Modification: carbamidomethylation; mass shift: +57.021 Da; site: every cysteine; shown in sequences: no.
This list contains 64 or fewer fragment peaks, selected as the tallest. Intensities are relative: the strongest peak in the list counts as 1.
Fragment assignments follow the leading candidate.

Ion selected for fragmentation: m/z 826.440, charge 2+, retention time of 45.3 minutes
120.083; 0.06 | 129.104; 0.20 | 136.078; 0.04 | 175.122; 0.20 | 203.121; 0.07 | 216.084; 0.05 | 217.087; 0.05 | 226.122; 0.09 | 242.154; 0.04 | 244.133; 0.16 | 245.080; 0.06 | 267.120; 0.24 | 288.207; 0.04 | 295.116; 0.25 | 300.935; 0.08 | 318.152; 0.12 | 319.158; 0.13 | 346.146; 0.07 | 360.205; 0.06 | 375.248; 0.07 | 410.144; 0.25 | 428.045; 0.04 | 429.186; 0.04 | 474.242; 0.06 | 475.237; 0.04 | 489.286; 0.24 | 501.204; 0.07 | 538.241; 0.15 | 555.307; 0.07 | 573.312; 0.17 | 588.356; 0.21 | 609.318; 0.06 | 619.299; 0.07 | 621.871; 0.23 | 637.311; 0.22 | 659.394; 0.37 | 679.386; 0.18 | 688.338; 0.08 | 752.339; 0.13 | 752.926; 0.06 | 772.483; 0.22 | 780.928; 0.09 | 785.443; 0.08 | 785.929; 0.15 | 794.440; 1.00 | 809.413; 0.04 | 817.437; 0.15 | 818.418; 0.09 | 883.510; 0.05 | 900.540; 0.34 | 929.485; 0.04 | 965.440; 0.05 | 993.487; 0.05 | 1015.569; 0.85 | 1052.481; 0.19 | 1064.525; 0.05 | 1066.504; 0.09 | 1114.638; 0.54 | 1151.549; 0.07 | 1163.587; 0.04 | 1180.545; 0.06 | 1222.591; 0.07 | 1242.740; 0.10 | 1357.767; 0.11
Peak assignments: 175.122 = y1, 288.207 = y2, 489.286 = y4, 588.356 = y5, 659.394 = y6, 772.483 = y7, 900.540 = y8, 1015.569 = y9, 1114.638 = y10, 1242.740 = y11, 621.871 = y11 2+, 1357.767 = y12, 679.386 = y12 2+, 752.926 = y13 2+, 295.116 = b2, 410.144 = b3, 538.241 = b4, 637.311 = b5, 752.339 = b6, 993.487 = b8, 1064.525 = b9, 1163.587 = b10, 883.510 = y8-NH3, 346.146 = b3-CH4SO, 474.242 = b4-CH4SO, 573.312 = b5-CH4SO, 619.299 = b5-H2O, 688.338 = b6-CH4SO, 929.485 = b8-CH4SO, 267.120 = a2, 609.318 = a5, 794.440 = p-CH4SO 2+, 817.437 = p-H2O 2+, 242.154 = QL internal, 244.133 = DK internal, 120.083 = immonium F
Match: M(ox)FDKVDQLAVNSIR (confidence 0.99)
Elemental formula: C71H118N20O23S; Calculated monoisotopic mass: 1650.8399 Da; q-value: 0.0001; Protein: Transketolase (tkt, A0A1D2K664); Residues: 1-14; Species: Brochothrix thermosphacta; Precursor neutral mass: 1650.865 Da; Order not shown by the fragments: N11-S12

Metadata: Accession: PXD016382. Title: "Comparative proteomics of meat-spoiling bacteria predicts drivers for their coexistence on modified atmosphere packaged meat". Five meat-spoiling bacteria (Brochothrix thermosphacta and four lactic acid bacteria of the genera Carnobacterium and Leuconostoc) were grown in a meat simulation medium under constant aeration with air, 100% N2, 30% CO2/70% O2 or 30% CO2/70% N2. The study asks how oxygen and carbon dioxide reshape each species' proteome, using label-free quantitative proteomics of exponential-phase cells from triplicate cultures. Cleaved with trypsin. Mass spectrometer Q Exactive HF-X, fragmentation HCD.